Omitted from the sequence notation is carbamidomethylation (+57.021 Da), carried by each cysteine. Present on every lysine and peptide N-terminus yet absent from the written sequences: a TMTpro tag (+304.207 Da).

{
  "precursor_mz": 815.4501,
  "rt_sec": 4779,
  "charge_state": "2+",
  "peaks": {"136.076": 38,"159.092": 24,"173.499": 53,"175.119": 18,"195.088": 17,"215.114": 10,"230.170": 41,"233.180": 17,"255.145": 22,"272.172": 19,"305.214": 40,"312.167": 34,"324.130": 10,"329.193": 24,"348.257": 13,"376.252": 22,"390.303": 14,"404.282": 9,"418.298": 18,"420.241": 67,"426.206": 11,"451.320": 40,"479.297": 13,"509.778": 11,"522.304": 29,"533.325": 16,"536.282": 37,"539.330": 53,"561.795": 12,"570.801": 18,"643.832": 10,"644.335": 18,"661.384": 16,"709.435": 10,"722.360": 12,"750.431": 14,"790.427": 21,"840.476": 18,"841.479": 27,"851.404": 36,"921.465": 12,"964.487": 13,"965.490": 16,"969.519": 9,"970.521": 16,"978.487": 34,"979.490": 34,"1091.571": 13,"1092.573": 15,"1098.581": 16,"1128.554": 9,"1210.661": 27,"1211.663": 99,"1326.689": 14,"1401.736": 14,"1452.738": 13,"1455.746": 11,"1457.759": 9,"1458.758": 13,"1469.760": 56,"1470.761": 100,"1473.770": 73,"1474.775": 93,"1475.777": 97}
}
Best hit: DLQEMGIPLGPR (very high, 99%)
Mass error: -1.5 ppm
Observed mass: 1628.886 Da
Order not fixed by the main ion series: P8-L9
Assignments:
m/z 175.119: y1
m/z 255.145: y2-17
m/z 272.172: y2
m/z 305.214: whole tag
m/z 312.167: y3-17
m/z 329.193: y3
m/z 420.241: b1
m/z 522.304: y5-17
m/z 533.325: b2
m/z 539.330: y5
m/z 661.384: b3
m/z 709.435: y7
m/z 790.427: b4
m/z 840.476: y8
m/z 921.465: b5
m/z 969.519: y9
m/z 978.487: b6
m/z 979.490: b6 13C
m/z 1091.571: b7
m/z 1092.573: b7 13C
m/z 1210.661: y11

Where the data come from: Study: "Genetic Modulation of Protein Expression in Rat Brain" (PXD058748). The analysed material came from Rattus norvegicus. The digesting enzyme was trypsin. These are HCD spectra acquired on Orbitrap Fusion.